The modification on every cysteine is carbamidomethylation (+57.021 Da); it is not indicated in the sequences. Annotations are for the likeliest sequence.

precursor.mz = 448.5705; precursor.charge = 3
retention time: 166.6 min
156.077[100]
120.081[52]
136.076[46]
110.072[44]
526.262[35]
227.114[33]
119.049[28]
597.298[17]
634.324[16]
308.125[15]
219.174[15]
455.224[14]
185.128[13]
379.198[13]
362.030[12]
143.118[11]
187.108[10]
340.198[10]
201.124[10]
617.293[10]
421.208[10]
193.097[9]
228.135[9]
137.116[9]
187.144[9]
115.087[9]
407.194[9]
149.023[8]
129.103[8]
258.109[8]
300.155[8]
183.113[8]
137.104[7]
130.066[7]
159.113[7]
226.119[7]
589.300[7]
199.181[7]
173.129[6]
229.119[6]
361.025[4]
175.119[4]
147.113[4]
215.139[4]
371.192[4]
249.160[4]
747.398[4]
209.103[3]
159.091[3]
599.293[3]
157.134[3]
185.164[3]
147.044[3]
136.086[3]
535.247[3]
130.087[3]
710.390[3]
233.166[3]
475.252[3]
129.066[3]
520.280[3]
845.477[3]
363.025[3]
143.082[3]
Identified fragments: 156.077 y1 +H; 227.114 y2 +A; 340.198 y3 +L; 455.224 y4 +D; 526.262 y5 +A; 597.298 y6 +A; 710.390 y7 +L; 187.108 b2 +VS; 407.194 b4 +GY; 520.280 b5 +L; 634.324 b6 +N; 747.398 b7 +L; 209.103 y2-H2O; 226.119 b3-H2O; 617.293 b6-NH3; 159.113 a2; 379.198 a4; 115.087 AA-CO internal; 143.082 AA internal; 157.134 LA-CO internal; 185.128 LA internal; 201.124 DL-CO internal; 228.135 LN internal; 229.119 DL internal; 258.109 AAD internal; 300.155 ADL internal; 308.125 SGY internal; 371.192 LAAD internal; 421.208 SGYL internal; 110.072 imm H; 136.076 imm Y
Proposed peptide: VSGYLNLAADLAH
Match confidence: confident
Protein: Zinc transporter SLC39A7 (SLC39A7, Q92504); Protein positions: 317-329; Neutral mass: 1342.690 Da; Order not shown by the fragments: V1-S2, G3-Y4

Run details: The sample originates from Homo sapiens. Recorded for this sample: material: formalin-fixed paraffin-embedded tumor tissue; clinical group: diffuse large B-cell lymphoma; mixed: patient tumor and super-SILAC cell line standard; extract: tryptic peptides, strong anion exchange fractionation. Fragmented by HCD.